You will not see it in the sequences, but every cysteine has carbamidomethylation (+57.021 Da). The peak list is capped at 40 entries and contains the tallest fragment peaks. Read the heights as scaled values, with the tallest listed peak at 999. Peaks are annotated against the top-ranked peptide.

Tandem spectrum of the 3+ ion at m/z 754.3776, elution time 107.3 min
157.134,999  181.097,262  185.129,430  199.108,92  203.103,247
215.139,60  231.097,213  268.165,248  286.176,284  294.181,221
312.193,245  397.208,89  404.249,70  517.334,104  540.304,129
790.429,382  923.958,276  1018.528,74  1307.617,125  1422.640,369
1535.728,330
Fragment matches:
- y3 +KEK, 404.249
- y4 +I, 517.334
- y7 +SAD, 790.429
- y11, 1307.617
- y12 +D, 1422.640
- y13 +L, 1535.728
- y16^2 +PTI, 923.958
- b2 +AI, 185.129
- b3 +T, 286.176
- b3-18, 268.165
- b4-18, 397.208
- a2, 157.134
- internal-PT-18, 181.097
- internal-PT, 199.108
- internal-TE-28, 203.103
- internal-IT, 215.139
- internal-TE, 231.097
- internal-PTI-18, 294.181
- internal-PTI, 312.193
- internal-PTILD, 540.304
Likeliest peptide: AITEPTILDECDISADIKEK 0.99
Calculated mass: 2260.1144 Da
Precursor error: -1.5 ppm
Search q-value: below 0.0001
Protein's organism: Caenorhabditis elegans
Measured neutral mass: 2260.111 Da
Order not fixed by the main ion series: A1-I2, P5-I7, E10-I13, S14-D16, K18-K20

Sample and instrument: The specimen is from Caenorhabditis elegans. Sample conditions: material: whole animals, neuronal proteins labelled by TurboID; genotype: pan-neuronal pkc-1(A160E) gain of function; pan-neuronal TurboID; time: young adult; extract: streptavidin-enriched proteins, total peptides. Digestion enzyme: trypsin. Spectra were recorded on Q Exactive HF using HCD fragmentation.